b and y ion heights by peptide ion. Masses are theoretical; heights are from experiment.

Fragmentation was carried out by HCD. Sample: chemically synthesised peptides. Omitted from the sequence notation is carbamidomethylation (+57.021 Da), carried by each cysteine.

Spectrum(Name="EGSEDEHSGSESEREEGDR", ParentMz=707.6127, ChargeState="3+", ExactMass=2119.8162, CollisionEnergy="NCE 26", peaks=[(996.394,0.04,"y18²⁺"),(973.860,0.51,"b18²⁺"),(967.883,0.20,"y17²⁺"),(924.367,0.17,"y16²⁺"),(887.835,0.13,"b16²⁺"),(871.306,0.09,"b8"),(859.846,0.59,"y15²⁺"),(823.314,0.04,"b15²⁺"),(802.333,0.65,"y14²⁺"),(784.274,0.22,"b7"),(737.811,1.00,"y13²⁺"),(669.282,0.79,"y12²⁺"),(647.216,0.11,"b6"),(625.766,0.52,"y11²⁺"),(597.255,0.03,"y10²⁺"),(553.739,0.08,"y9²⁺"),(518.173,0.16,"b5"),(489.218,0.36,"y8²⁺"),(476.210,0.05,"y4"),(403.146,0.08,"b4"),(381.180,0.12,"y6²⁺"),(347.167,0.10,"y3"),(274.103,0.04,"b3"),(175.119,0.41,"y1")])

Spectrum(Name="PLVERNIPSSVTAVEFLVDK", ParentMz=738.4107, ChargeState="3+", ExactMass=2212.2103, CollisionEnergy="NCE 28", peaks=[(1391.742,0.28,"y13"),(1192.668,0.15,"b11"),(1120.625,0.12,"y10"),(1093.600,0.40,"b10"),(1058.586,0.14,"y19²⁺"),(1021.556,0.95,"y9"),(1006.568,0.13,"b9"),(1002.044,0.70,"y18²⁺"),(920.509,0.47,"y8"),(849.472,0.68,"y7"),(822.483,1.00,"b7"),(750.403,0.56,"y6"),(732.414,0.48,"b14²⁺"),(709.399,0.17,"b6"),(696.374,0.37,"y13²⁺"),(647.362,0.29,"b12²⁺"),(621.361,0.33,"y5"),(547.304,0.32,"b10²⁺"),(503.788,0.14,"b9²⁺"),(411.745,0.36,"b7²⁺"),(355.203,0.11,"b6²⁺"),(310.213,0.24,"b3"),(211.144,0.70,"b2"),(147.113,0.52,"y1")])

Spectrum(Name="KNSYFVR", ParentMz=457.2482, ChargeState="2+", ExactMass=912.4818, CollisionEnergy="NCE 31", peaks=[(785.394,1.00,"y6"),(739.377,0.01,"b6"),(671.351,0.49,"y5"),(640.309,0.01,"b5"),(584.319,0.11,"y4"),(493.241,0.01,"b4"),(421.256,0.10,"y3"),(336.179,0.01,"y5²⁺"),(330.177,0.01,"b3"),(274.187,0.03,"y2"),(243.145,0.04,"b2"),(175.119,0.12,"y1")])

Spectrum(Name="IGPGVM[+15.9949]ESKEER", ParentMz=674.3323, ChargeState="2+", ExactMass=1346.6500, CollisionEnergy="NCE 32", peaks=[(1234.573,0.02,"y11"),(1177.552,0.02,"y10"),(1173.546,0.01,"b11"),(1080.499,0.07,"y9"),(1044.503,0.01,"b10"),(1023.478,0.03,"y8"),(924.409,0.16,"y7"),(777.374,0.10,"y6"),(648.331,0.07,"y5"),(617.790,0.54,"y11²⁺"),(589.280,1.00,"y10²⁺"),(561.299,0.02,"y4"),(540.753,0.05,"y9²⁺"),(512.242,0.04,"y8²⁺"),(462.708,0.03,"y7²⁺"),(433.204,0.03,"y3"),(424.255,0.03,"b5"),(325.187,0.02,"b4"),(304.162,0.14,"y2"),(175.119,0.07,"y1"),(171.113,0.02,"b2")])

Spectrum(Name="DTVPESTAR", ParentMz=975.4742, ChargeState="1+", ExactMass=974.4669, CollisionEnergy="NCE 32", peaks=[(860.447,1.00,"y8"),(759.400,0.05,"y7"),(660.331,0.15,"y6"),(434.236,0.22,"y4"),(347.204,0.03,"y3"),(246.156,0.03,"y2"),(217.082,0.04,"b2"),(175.119,0.26,"y1")])

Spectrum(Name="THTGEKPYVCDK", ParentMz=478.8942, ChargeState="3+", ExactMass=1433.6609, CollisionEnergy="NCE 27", peaks=[(781.355,0.42,"y6"),(684.302,0.14,"y5"),(667.314,0.05,"y11²⁺"),(654.321,0.13,"b6"),(644.785,0.07,"b11²⁺"),(598.784,1.00,"y10²⁺"),(548.261,0.20,"y9²⁺"),(526.226,0.15,"b5"),(521.239,0.14,"y4"),(457.722,0.04,"b8²⁺"),(455.229,0.10,"y7²⁺"),(422.170,0.11,"y3"),(397.183,0.04,"b4"),(391.181,0.58,"y6²⁺"),(376.190,0.06,"b7²⁺"),(340.162,0.11,"b3"),(239.114,0.76,"b2"),(147.113,0.10,"y1")])

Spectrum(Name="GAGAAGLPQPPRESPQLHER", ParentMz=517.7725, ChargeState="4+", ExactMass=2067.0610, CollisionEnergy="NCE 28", peaks=[(906.479,0.02,"y16²⁺"),(870.961,0.07,"y15²⁺"),(842.450,0.02,"y14²⁺"),(785.908,0.84,"y13²⁺"),(779.416,0.01,"y6"),(737.381,0.08,"y12²⁺"),(673.352,1.00,"y11²⁺"),(624.826,0.04,"y10²⁺"),(604.655,0.01,"y16³⁺"),(580.976,0.01,"y15³⁺"),(576.299,0.01,"y9²⁺"),(561.969,0.07,"y14³⁺"),(554.305,0.02,"y4"),(524.274,0.99,"y13³⁺"),(498.267,0.01,"b7"),(449.237,0.04,"y11³⁺"),(441.220,0.02,"y3"),(390.212,0.01,"y6²⁺"),(385.183,0.01,"b6"),(328.162,0.07,"b5"),(277.656,0.01,"y4²⁺"),(257.124,0.15,"b4"),(221.114,0.01,"y3²⁺"),(186.087,0.16,"b3"),(175.119,0.02,"y1"),(129.066,0.10,"b2")])

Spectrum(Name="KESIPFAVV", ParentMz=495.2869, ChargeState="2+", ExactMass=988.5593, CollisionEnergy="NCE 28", peaks=[(872.488,0.20,"b8"),(773.419,1.00,"b7"),(702.382,0.29,"b6"),(555.314,0.05,"b5"),(532.313,0.05,"y5"),(458.261,0.10,"b4"),(436.747,0.01,"b8²⁺"),(387.213,0.12,"b7²⁺"),(351.695,0.03,"b6²⁺"),(288.192,0.01,"y3"),(278.160,0.06,"b5²⁺"),(258.145,0.02,"b2"),(217.155,0.18,"y2"),(118.086,0.16,"y1")])

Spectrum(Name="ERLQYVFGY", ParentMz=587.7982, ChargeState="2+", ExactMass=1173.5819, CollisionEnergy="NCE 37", peaks=[(993.515,0.22,"b8"),(936.494,0.26,"b7"),(789.425,0.75,"b6"),(690.357,0.89,"b5"),(527.294,0.45,"b4"),(399.235,0.06,"b3"),(386.171,0.10,"y3"),(345.682,0.03,"b5²⁺"),(286.151,0.09,"b2"),(264.150,0.02,"b4²⁺"),(239.103,0.69,"y2"),(182.081,1.00,"y1")])

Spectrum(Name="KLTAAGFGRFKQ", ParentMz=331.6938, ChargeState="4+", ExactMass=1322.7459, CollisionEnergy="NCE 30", peaks=[(839.452,0.19,"y7"),(782.431,0.15,"y6"),(635.362,0.85,"y5"),(455.748,0.17,"y8²⁺"),(420.230,0.80,"y7²⁺"),(414.271,0.75,"b4"),(391.719,0.43,"y6²⁺"),(343.234,0.41,"b3"),(318.185,0.35,"y5²⁺"),(275.171,0.07,"y2"),(242.186,0.46,"b2"),(147.076,1.00,"y1")])

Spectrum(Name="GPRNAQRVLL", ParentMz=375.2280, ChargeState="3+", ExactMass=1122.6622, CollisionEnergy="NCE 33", peaks=[(628.414,0.06,"y5"),(624.321,0.06,"b6"),(533.828,0.02,"y9²⁺"),(500.355,0.07,"y4"),(496.791,0.08,"b9²⁺"),(496.263,0.05,"b5"),(485.301,0.03,"y8²⁺"),(440.249,0.25,"b8²⁺"),(425.226,0.06,"b4"),(390.715,1.00,"b7²⁺"),(312.664,0.01,"b6²⁺"),(311.183,0.04,"b3"),(248.635,0.02,"b5²⁺"),(245.186,0.03,"y2"),(155.081,0.01,"b2"),(132.102,0.26,"y1")])

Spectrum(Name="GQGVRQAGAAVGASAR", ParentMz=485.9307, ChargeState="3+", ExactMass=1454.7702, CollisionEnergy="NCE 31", peaks=[(896.470,0.29,"b10"),(825.433,0.15,"b9"),(759.411,0.04,"y9"),(754.395,0.06,"b8"),(697.374,0.04,"b7"),(635.852,0.47,"y14²⁺"),(631.352,0.15,"y7"),(626.337,0.02,"b6"),(560.315,0.28,"y6"),(557.807,0.04,"y12²⁺"),(461.247,1.00,"y5"),(448.738,0.06,"b10²⁺"),(413.220,0.07,"b9²⁺"),(404.225,0.15,"y4"),(377.701,0.02,"b8²⁺"),(349.191,0.03,"b7²⁺"),(333.188,0.07,"y3"),(280.661,0.04,"y6²⁺"),(246.156,0.02,"y2"),(243.109,0.02,"b3"),(186.087,0.09,"b2"),(175.119,0.04,"y1")])

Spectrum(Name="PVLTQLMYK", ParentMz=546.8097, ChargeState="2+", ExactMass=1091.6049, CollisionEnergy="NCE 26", peaks=[(995.559,0.20,"y8"),(946.507,0.03,"b8"),(896.491,1.00,"y7"),(783.407,0.33,"y6"),(682.359,0.07,"y5"),(652.403,0.04,"b6"),(554.301,0.04,"y4"),(539.319,0.02,"b5"),(448.749,0.01,"y7²⁺"),(441.217,0.04,"y3"),(411.260,0.01,"b4"),(310.213,0.09,"b3"),(310.176,0.07,"y2"),(197.128,0.46,"b2"),(147.113,0.09,"y1")])